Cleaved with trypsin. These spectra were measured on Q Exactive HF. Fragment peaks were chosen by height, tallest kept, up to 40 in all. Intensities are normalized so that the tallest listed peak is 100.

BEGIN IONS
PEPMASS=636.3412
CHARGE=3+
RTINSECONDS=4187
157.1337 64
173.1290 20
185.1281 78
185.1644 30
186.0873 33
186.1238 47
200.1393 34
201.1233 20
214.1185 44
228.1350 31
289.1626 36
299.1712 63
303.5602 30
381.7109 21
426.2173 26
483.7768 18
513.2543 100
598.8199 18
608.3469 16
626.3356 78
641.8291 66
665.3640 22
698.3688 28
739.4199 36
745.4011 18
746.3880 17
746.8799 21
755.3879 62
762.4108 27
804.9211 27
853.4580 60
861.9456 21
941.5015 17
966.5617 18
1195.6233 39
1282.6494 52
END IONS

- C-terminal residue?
  Arginine, symbol R.

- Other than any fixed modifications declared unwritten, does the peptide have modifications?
  No.

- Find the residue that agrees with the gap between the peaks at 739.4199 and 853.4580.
  For a gap of 114.0381, the match is asparagine (N), with residue mass 114.0429.

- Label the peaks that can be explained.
  y3 at 289.1626; y4 at 426.2173; y5 at 513.2543; y6 at 626.3356; y7 at 739.4199; y8 at 853.4580; y9 at 966.5617; y9^2 at 483.7768; y11 at 1195.6233; y12 at 1282.6494; y12^2 at 641.8291; y13^2 at 698.3688; y14^2 at 755.3879; y15^2 at 804.9211; y16^2 at 861.9456; b2 at 185.1281; b3 at 299.1712; y14-H2O^2 at 746.3880; y14-NH3^2 at 746.8799; b6-NH3 at 608.3469; a2 at 157.1337; LS-CO internal at 173.1290; AN internal at 186.0873; NV-CO internal at 186.1238; NL-CO internal at 200.1393; LS internal at 201.1233; NV internal at 214.1185; NL internal at 228.1350

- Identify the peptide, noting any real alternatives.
  LANVNLSNDLNLLSHGGR
Match probability: 99%
Not ruled out: none